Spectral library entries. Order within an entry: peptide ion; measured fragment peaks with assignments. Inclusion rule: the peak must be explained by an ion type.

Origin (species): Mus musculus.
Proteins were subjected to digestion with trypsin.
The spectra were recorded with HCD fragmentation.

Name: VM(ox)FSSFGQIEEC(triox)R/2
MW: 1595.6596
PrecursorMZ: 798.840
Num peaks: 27
101.072 45 Q immonium
102.055 21 E immonium
120.081 148 F immonium
175.119 999 y1
183.113 111 b2-CH4SO
235.108 25 int(FS)
247.111 598 b2
267.116 70 int(M(ox)F-CO)
295.112 74 int(M(ox)F)
326.113 409 y2
330.182 23 b3-CH4SO
364.133 38 int(M(ox)FS-H2O)
382.143 54 int(M(ox)FS)
394.180 154 b3
437.145 497 y3-H2O
455.156 121 y3
463.202 59 b4-H2O
481.211 20 b4
566.188 884 y4-H2O
584.199 147 y4
697.283 309 y5
807.331 20 y6-H2O
864.352 20 y7-H2O
882.363 244 y7
1029.433 114 y8
1116.462 85 y9
1203.496 22 y10
Est. probability: 0.90

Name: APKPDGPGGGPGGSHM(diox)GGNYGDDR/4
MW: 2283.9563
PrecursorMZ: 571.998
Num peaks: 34
110.072 213 H immonium
127.087 401 int(GP-CO)
136.076 330 Y immonium
141.102 230 a2
155.082 173 int(GP)
169.098 230 b2
175.119 524 y1
226.155 510 int(PK)
269.125 118 int(GPGG)
270.109 131 int(PDG)
290.146 999 y2
297.192 135 b3
462.194 416 y4
484.525 770 y14+++
548.285 68 b6-H2O
566.294 549 b6
573.898 173 y18+++
577.221 228 y10++
620.737 171 y11++
625.260 295 y5
649.248 222 y12++
677.758 675 y13++
706.297 169 y22+++
717.280 137 y14-H2O++
726.285 954 y14++
754.796 248 y15++
777.391 230 b9
783.306 365 y16++
811.817 449 y17++
834.408 257 b10
853.344 411 y8
994.891 155 y21++
1016.377 355 y9
1153.434 123 y10
Est. probability: 0.90